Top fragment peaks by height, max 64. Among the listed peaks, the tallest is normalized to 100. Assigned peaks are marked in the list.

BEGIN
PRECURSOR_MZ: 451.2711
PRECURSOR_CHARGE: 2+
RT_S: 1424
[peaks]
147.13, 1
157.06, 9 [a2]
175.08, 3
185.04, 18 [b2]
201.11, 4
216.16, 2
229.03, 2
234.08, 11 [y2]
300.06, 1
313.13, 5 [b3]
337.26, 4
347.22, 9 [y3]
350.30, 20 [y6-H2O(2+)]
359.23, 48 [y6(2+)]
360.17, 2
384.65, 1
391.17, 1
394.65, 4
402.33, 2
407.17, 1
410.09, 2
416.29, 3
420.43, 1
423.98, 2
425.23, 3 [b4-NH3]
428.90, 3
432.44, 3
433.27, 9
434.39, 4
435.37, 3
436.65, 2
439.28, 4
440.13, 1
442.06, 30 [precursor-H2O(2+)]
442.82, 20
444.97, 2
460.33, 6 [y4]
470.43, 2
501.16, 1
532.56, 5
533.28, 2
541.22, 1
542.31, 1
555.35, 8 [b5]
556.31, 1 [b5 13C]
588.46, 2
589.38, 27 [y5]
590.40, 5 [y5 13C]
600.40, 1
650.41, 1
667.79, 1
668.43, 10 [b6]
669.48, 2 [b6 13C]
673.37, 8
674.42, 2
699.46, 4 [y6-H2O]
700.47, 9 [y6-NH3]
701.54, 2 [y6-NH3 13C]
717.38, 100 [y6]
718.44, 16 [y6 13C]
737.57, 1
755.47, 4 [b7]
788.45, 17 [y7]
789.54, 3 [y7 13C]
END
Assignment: LAQEIISK
Match probability: 0.99
Molecular formula: C40H72N10O13; Calculated monoisotopic mass: 900.5280 Da; Cleavages seen: 7 of 7; Neutral mass: 900.528 Da; Stretches of unproven order: none

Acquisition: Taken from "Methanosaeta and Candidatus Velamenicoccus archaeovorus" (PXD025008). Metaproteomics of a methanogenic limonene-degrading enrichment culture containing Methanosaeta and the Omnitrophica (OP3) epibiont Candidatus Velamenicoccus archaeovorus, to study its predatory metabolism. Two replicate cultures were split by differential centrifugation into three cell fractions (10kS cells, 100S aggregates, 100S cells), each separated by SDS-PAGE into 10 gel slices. Sample conditions: run type: fraction series; organism: Methanosaeta and Candidatus Velamenicoccus archaeovorus (enrichment culture); material: cells; medium: methanogenic medium with limonene as carbon source; extract: 10 000 S pellet (10kS cells); fraction: gel slice 02. Protease used: trypsin. Spectra from LTQ Orbitrap Velos, fragmentation method CID. Fragment m/z values are accurate only to about 0.5.